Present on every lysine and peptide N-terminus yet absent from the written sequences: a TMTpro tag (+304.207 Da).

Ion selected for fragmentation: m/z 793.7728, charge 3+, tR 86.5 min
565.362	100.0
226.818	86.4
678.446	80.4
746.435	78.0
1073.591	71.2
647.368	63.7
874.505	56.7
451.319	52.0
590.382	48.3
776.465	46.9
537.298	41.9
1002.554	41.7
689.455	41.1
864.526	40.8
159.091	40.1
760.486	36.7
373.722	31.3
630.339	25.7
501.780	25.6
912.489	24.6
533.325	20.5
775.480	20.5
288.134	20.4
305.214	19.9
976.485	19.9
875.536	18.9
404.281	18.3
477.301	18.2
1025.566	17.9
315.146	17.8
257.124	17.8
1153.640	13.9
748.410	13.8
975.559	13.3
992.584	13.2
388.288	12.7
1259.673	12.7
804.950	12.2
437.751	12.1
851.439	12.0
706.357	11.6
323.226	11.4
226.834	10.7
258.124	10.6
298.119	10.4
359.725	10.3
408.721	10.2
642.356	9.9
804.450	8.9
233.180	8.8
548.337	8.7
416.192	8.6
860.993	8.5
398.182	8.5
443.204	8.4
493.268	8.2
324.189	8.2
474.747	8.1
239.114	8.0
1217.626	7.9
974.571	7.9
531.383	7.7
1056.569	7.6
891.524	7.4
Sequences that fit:
- VENVQQAWQQWINK (prob. 0.99)
Mods: only the fixed ones; Molecular formula: C96[13C]14H169N25[15N]4O29; Share of listed intensity explained: 48%; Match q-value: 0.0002; Precursor neutral mass: 2378.297 Da
Peak labels: Imm-W = 159.091; internal QQ = 257.124; internal AW = 258.124; tag ion = 305.214; internal WQ = 315.146; b1 = 404.281; internal WQQ = 443.204; y1 = 451.319; b2 = 533.325; y2-NH3 = 548.337; y2 = 565.362; b3-NH3 = 630.339; b3 = 647.368; y3 = 678.446; b4 = 746.435; y4 = 864.526; y5-NH3 = 975.559; y5 = 992.584; b6 = 1002.554; b7-NH3 = 1056.569; b7 = 1073.591; b8 = 1259.673

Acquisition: Digested with trypsin. Run on Orbitrap Fusion Lumos.